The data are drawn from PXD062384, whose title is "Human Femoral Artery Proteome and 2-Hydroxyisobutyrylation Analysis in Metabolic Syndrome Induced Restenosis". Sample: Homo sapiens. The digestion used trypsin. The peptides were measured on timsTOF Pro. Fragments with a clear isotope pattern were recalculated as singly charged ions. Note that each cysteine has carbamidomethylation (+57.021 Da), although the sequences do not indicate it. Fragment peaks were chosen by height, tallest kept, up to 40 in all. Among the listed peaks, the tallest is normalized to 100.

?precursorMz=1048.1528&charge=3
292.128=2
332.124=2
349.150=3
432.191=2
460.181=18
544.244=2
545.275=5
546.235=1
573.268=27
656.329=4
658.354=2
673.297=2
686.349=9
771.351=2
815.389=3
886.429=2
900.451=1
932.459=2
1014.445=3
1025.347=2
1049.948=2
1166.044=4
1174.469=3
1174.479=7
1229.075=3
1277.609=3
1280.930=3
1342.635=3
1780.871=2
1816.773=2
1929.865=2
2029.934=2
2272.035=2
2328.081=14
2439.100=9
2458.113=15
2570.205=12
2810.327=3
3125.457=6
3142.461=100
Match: (-17.03)-QGYQLIEGNQVLHSFTAVCQDDGTWHR [high]
PTMs: cyclisation to pyroglutamate on the N-terminus
Precursor error: +0.1 ppm
Protein's organism: Homo sapiens
Stretches of unproven order: Q1-Y3, G8-V11, H13-V18, Q20-D21, G23-R27
Labelled peaks:
292.128=2 (?)
332.124=2 (b3+)
349.150=3 (internal GYQ)
432.191=2 (internal TAVC)
460.181=18 (b4+)
544.244=2 (?)
545.275=5 (a5+)
546.235=1 (?)
573.268=27 (b5+)
656.329=4 (y5+)
658.354=2 (a6+)
673.297=2 (?)
686.349=9 (b6+)
771.351=2 (y6+)
815.389=3 (b7+)
886.429=2 (?)
900.451=1 (?)
932.459=2 (?)
1014.445=3 (y8+)
1025.347=2 (?)
1049.948=2 (?)
1166.044=4 (?)
1174.469=3 (y9+)
1174.479=7 (?)
1229.075=3 (y21++)
1277.609=3 (?)
1280.930=3 (?)
1342.635=3 (?)
1780.871=2 (b16-H2O+)
1816.773=2 (y15+)
1929.865=2 (y16+)
2029.934=2 (?)
2272.035=2 (?)
2328.081=14 (y20+)
2439.100=9 (y21-H2O+)
2458.113=15 (?)
2570.205=12 (y22+)
2810.327=3 (?)
3125.457=6 (?)
3142.461=100 (p+)